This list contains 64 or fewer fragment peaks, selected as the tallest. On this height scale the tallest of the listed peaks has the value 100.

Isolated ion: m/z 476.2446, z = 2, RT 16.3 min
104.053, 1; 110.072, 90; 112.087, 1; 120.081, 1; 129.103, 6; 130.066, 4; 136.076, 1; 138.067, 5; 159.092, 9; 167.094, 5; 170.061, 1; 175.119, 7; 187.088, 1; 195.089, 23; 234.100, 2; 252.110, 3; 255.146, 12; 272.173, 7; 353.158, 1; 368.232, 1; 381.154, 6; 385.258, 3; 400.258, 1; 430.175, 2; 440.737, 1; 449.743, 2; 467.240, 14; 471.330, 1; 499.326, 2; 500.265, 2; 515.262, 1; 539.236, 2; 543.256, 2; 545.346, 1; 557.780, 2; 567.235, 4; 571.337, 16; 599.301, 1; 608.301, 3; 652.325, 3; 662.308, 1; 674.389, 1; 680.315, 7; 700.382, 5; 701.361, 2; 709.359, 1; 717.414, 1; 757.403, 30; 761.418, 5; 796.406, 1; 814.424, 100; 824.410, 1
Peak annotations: Imm-H (110.072); Imm-R-NH3 (112.087); Imm-W (159.092); a2 (167.094); y1 (175.119); b2 (195.089); b3-H2O (234.100); b3 (252.110); y2-NH3 (255.146); y2 (272.173); a4 (353.158); y3-NH3 (368.232); b4 (381.154); y3 (385.258); internal GGEW (430.175); precursor-H2O++ (467.240); a5 (539.236); b5 (567.235); y4 (571.337); a6 (652.325); b6-H2O (662.308); b6 (680.315); y5 (700.382); y6 (757.403); y7-H2O (796.406); y7 (814.424)
First choice: HGGEWLPR
ID confidence: firm
Modified residues: none | Chemical formula: C43H62N14O11 | Monoisotopic mass: 950.4722 Da | Explained intensity: 88% | Bond coverage: 7 of 7 | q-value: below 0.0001 | From protein: ADP-ribosylglycohydrolase family protein (DVU_3282, Q725Z2) | Location: 273-280 | Protein's organism: Nitratidesulfovibrio vulgaris
Probably mixed in: KLTGVWTDTHSEELKR, 4+, precursor 475.76. Ions: b4 (400.258); b5 (499.326); y4 (545.346); y5 (674.389); y6 (761.418)

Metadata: Organisms in this study: Nitratidesulfovibrio vulgaris str. Hildenborough and Methanococcus maripaludis S2. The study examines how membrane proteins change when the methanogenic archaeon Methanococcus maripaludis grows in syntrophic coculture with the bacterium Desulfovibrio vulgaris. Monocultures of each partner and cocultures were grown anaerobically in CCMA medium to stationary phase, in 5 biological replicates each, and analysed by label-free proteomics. Sample conditions: material: whole cells; medium: CCMA medium, anaerobic, 37 °C; time: stationary phase. Digestion protease: trypsin. The instrument was Orbitrap Exploris 480, and the fragmentation method was HCD.